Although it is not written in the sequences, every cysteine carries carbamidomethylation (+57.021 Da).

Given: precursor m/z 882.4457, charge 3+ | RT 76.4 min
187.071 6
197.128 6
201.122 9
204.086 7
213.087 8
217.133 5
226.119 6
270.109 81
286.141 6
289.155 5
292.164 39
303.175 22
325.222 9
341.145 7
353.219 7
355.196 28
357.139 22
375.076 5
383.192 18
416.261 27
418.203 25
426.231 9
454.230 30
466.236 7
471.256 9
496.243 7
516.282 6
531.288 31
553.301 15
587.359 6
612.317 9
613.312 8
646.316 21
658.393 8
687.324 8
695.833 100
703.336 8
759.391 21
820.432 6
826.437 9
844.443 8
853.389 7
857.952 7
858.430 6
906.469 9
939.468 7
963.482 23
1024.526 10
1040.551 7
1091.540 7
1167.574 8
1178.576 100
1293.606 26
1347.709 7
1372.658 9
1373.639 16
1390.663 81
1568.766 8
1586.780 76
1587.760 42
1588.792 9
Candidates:
#1 GASPGDIAVYKPVPN[+0.9840]SQGFLDDLQR (prob. 98%)
Mods: deamidation on N15 | Share of listed intensity explained: 75% | Bond coverage: 15 of 24 | Source protein: Vitellogenin domain-containing protein (DPMN_192633, A0A9D4BFA6) | Protein positions: 104-128 | Precursor neutral mass: 2644.315 Da | Order taken from the database: G1-I7, A8-V9, P12-V13, Q24-R25
Peak identities:
ion	m/z
y2	303.175
y3	416.261
y4	531.288
y5	646.316
y6	759.391
y7	906.469
y8	963.482
y9	1091.540
y10	1178.576
y11	1293.606
y12	1390.663
y12++	695.833
y14	1586.780
y15++	857.952
y16++	939.468
y18++	1024.526
y12-H2O	1372.658
y12-NH3	1373.639
y12-NH3++	687.324
y14-H2O	1568.766
internal PV	197.128
internal PN[+0.9840]	213.087
internal PGD	270.109
internal GDI	286.141
internal YK	292.164
internal KPV	325.222
internal SPGD	357.139
internal PGDI	383.192
internal PGDIA	454.230
internal PVPN[+0.9840]S	496.243
internal PGDIAV	553.301

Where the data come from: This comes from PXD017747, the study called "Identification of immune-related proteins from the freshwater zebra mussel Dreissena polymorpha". Taxon: Dreissena polymorpha. The peptides result from digestion with trypsin. For these measurements the instrument was Q Exactive HF.